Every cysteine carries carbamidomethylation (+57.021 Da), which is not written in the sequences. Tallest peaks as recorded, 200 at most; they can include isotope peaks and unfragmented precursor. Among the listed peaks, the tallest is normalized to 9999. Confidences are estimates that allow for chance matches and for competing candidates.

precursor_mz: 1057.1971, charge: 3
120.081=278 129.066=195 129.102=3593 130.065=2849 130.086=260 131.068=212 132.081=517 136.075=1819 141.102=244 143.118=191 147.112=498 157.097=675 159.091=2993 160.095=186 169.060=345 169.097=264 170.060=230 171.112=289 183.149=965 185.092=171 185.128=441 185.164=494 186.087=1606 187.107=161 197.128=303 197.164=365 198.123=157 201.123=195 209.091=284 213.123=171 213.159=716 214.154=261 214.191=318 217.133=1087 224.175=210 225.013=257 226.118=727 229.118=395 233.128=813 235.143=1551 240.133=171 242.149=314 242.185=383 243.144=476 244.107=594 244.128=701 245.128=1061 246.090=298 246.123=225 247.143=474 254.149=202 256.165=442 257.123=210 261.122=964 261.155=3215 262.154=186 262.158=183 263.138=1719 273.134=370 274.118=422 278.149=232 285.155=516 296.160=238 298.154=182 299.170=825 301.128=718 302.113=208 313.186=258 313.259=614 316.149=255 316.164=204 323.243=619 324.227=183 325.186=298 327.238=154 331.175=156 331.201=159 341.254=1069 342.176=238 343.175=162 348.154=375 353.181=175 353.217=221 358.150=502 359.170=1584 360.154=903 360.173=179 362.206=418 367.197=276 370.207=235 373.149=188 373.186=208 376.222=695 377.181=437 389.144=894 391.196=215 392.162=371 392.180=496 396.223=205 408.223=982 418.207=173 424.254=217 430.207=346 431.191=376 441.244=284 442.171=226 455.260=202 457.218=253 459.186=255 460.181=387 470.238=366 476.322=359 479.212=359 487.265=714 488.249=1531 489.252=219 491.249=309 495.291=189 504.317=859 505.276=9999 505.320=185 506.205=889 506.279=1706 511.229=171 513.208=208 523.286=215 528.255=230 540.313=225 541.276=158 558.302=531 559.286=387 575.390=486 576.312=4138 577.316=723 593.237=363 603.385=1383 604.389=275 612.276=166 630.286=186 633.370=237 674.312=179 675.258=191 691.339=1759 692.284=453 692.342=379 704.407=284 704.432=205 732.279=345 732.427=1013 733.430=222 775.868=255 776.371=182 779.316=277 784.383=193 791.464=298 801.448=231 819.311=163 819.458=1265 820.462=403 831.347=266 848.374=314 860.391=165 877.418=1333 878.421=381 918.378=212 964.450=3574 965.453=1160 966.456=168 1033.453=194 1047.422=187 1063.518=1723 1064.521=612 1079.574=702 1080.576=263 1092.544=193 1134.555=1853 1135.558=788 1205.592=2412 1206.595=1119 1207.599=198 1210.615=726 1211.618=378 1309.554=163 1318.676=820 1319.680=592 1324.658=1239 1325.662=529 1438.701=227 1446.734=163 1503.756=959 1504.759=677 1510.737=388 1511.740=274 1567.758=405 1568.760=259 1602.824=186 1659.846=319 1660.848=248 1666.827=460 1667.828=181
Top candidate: KIVYVESPYMNWGVGQLAAVSWDAPFNK (confident)
Mods: none | Calculated monoisotopic mass: 3168.5743 Da | Precursor mass error: -1.5 ppm | Matched intensity: 84% | Protein: Hydrazine synthase subunit alpha (kuste2861, Q1Q0T2) | Species: Kuenenia stuttgartiensis | Precursor neutral mass: 3168.569 Da
Fragment matches:
y1 147.112
y2 261.155
y3 408.223
y4 505.276
y5 576.312
y6 691.339
y7 877.418
y8 964.450
y9 1063.518
y10 1134.555
y11 1205.592
y12 1318.676
y13 1446.734
y14 1503.756
y15 1602.824
y16 1659.846
b2 242.185
b3 341.254
b4 504.317
b5 603.385
b6 732.427
b7 819.458
b9 1079.574
b10 1210.615
b11 1324.658
b12 1510.737
b13 1567.758
b13²⁺ 784.383
b14 1666.827
y1-H2O 129.102
y1-NH3 130.086
y2-H2O 243.144
y2-NH3 244.128
y3-NH3 391.196
y4-H2O 487.265
y4-NH3 488.249
y5-NH3 559.286
y6-NH3 674.312
y7-NH3 860.391
y7-H2O²⁺ 430.207
b2-H2O 224.175
b3-H2O 323.243
b3-NH3 324.227
b7-H2O 801.448
b13-NH3²⁺ 775.868
a2 214.191
a3 313.259
a4 476.322
a5 575.390
a6 704.432
a7 791.464
int AP-CO 141.102
int AV-CO 143.118
int GV 157.097
int AP 169.097
int AV 171.112
int SP 185.092
int LA 185.128
int IV-CO 185.164
int GQ 186.087
int VS 187.107
int VE-CO 201.123
int IV 213.159
int QL-CO 214.154
int PF-CO 217.133
int VE 229.118
int PY-CO 233.128
int VY-CO 235.143
int QL 242.149
int WG 244.107
int PF 245.128
int MN 246.090
int SW-CO 246.123
int LAA 256.165
int PY 261.122
int VY 263.138
int NW-CO 273.134
int SW 274.118
int VGQ 285.155
int GQL 299.170
int NW 301.128
int WD 302.113
int QLA 313.186
int VES 316.149
int APF 316.164
int GVGQ 342.176
int WGV 343.175
int SPY 348.154
int NWG 358.150
int PFN 359.170
int VYV 362.206
int GQLA 370.207
int WDA 373.149
int VSW 373.186
int IVY 376.222
int SWD 389.144
int PYM 392.162
int YVE 392.180
int DAPF 431.191
int NWGV 457.218
int SWDA 460.181
int YVES 479.212
int VYVE 491.249
int PYMN 506.205
int PYMNW 692.284
imm F 120.081
imm Y 136.075
imm W 159.091
imm W 13C 160.095
y2 13C 262.158
int PFN 13C 360.173
y4-NH3 13C 489.252
b4 13C 505.320
y4 13C 506.279
y5 13C 577.316
b5 13C 604.389
y6 13C 692.342
b6 13C 733.430
b13-NH3²⁺ 13C 776.371
b7 13C 820.462
y7 13C 878.421
y8 13C 965.453
y8 13C2 966.456
y9 13C 1064.521
b9 13C 1080.576
y10 13C 1135.558
y11 13C 1206.595
y11 13C2 1207.599
b10 13C 1211.618
y12 13C 1319.680
b11 13C 1325.662
y14 13C 1504.759
b12 13C 1511.740
b13 13C 1568.760
y16 13C 1660.848
b14 13C 1667.828

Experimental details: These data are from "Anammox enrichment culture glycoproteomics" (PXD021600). Species listed for the study: Candidatus Kuenenia stuttgartensis and Candidatus Brocadia sapporoensis. The study characterises the surface-layer protein glycosylation of anammox bacteria, mainly Ca. Kuenenia stuttgartiensis, using a new untargeted glycoproteomics approach that bins glycan masses from high-resolution shotgun proteomics data. Enrichment culture biomass and a gel-isolated putative surface-layer protein of Ca. Brocadia sapporoensis were analysed. Bead-beating lysis, TCA precipitation, reduction/alkylation, trypsin digestion, HLB desalting, optional ZIC glycopeptide enrichment or in-gel digestion; nanoLC C18 on Q Exactive Plus, DDA top10 (MS2 17K or 140K resolution). Conditions of this sample: material: enrichment culture biomass. Digestion enzyme: trypsin. Peptides were fragmented with HCD.